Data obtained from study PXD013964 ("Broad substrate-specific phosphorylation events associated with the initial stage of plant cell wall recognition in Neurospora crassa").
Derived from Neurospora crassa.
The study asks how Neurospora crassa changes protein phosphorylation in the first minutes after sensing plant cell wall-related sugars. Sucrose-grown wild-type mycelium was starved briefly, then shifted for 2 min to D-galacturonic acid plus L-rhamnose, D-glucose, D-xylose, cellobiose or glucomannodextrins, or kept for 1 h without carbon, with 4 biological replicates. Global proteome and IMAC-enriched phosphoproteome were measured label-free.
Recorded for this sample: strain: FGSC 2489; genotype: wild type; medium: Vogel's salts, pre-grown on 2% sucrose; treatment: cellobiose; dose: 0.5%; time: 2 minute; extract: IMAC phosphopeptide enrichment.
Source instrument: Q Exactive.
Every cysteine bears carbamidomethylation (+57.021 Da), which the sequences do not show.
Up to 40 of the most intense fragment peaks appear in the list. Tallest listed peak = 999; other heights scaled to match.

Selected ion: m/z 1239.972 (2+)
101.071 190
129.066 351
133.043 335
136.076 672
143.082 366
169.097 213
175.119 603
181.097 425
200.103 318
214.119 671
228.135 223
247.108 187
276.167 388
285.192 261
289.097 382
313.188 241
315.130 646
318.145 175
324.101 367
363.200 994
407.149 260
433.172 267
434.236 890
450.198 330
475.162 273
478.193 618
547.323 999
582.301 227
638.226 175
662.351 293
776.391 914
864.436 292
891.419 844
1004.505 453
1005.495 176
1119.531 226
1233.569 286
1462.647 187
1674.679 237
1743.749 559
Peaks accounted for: 101.071 -> a_2+, 129.066 -> b_2+, 133.043 -> imm. C(cam), 136.076 -> imm. Y, 143.082 -> int. AA, 175.119 -> y_1+, 200.103 -> b_3+, 276.167 -> y_2+, 315.130 -> b_4+, 324.101 -> int. YC, 363.200 -> y_3+, 434.236 -> y_4+, 450.198 -> a_5+, 478.193 -> b_5+, 547.323 -> y_5+, 638.226 -> b_6+, 662.351 -> y_6+, 776.391 -> y_7+, 891.419 -> y_8+, 1004.505 -> y_9+, 1005.495 -> y_9+ isotope, 1119.531 -> y_10+, 1233.569 -> y_11+, 1462.647 -> y_13+, 1743.749 -> y_16-H3PO4+
ID: GAADYCPS[Phospho]DNDNDIDNDLASTR
Match confidence: 99%
Modifications: phosphorylation on S8
Formula: C94H144N29O46PS
Matched intensity: 74%
Bonds covered: 17 of 21
Residues whose order the peaks leave open: G1-A2, P7-D9, N10-D11